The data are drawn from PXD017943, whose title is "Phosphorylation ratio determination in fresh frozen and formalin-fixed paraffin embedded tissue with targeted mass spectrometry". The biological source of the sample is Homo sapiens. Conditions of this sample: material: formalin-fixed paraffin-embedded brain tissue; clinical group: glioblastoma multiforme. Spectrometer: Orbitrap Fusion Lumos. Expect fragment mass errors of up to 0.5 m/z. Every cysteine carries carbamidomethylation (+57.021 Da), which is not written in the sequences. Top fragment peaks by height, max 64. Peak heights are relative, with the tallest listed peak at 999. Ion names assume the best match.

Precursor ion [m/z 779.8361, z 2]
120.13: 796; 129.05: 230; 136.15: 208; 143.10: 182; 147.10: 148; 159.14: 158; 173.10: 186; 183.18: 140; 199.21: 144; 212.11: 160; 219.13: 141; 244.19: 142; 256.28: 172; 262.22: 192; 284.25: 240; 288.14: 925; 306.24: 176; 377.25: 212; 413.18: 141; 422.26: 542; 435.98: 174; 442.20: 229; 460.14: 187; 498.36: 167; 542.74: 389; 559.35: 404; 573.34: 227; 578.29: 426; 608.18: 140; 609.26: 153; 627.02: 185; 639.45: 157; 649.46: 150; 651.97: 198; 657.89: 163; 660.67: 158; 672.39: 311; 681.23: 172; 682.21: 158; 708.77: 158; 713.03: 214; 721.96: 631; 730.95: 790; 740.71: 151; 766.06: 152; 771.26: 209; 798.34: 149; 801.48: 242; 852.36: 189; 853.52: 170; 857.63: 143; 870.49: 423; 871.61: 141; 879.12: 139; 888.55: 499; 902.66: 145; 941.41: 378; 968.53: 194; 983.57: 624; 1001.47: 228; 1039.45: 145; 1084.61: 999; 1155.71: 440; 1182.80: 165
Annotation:
y1 +K	147.10
y2 +D	262.22
y3 +C	422.26
y4 +H	559.35
y5 +L	672.39
y6 +E	801.48
y7 +S	888.55
y8 +L	1001.47
b2 +GT	159.14
b3 +F	306.24
b4 +A	377.25
b11++	649.46
y2-H2O	244.19
y9-H3PO4	1084.61
y9-H3PO4++	542.74
y10-H3PO4	1155.71
y10-H3PO4++	578.29
y11-H3PO4++	651.97
b3-H2O	288.14
b6-H3PO4	573.34
b12-H3PO4++	657.89
prec-H3PO4++	730.95
imm. F	120.13
Peptide call: GTFAT(ph)LSELHCDK
P(correct): 50%
Other candidates: GTFATLS(ph)ELHCDK (confidence 45%)
Protein: Hemoglobin subunit beta (HBB, P68871); Protein positions: 84-96; Precursor neutral mass: 1557.658 Da